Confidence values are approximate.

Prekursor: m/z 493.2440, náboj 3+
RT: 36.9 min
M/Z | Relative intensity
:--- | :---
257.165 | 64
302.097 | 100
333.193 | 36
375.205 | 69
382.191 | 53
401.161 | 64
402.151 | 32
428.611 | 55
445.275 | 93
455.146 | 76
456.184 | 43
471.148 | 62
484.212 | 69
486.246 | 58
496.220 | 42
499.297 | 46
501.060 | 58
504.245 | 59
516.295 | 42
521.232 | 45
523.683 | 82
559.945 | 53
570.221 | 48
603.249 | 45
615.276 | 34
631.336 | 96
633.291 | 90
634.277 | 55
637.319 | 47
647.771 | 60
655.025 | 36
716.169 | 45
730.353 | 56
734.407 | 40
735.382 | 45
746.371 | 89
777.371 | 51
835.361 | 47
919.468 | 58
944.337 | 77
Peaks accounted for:
445.275: y4
631.336: y6 +DA
746.371: y7 +D
504.245: b4
633.291: b5 +E
499.297: y5-NH3
615.276: b5-H2O
302.097: internal DDA
375.205: internal VFQ
Best hit: EVFQEVDDALGQK
Estimated probability: 90%
Elemental formula: C64H100N16O24
Precursor error: +0.4 ppm
Matched intensity: 29%
Cleavages seen: 5 of 12
Observed mass: 1476.710 Da

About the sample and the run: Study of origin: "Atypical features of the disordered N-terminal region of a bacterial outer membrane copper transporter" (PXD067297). Sample species: Caulobacter vibrioides NA1000. Sample conditions: strain: NA1000; medium: PYE. Enzymatic digestion was performed using trypsin. The spectra were recorded on timsTOF Pro.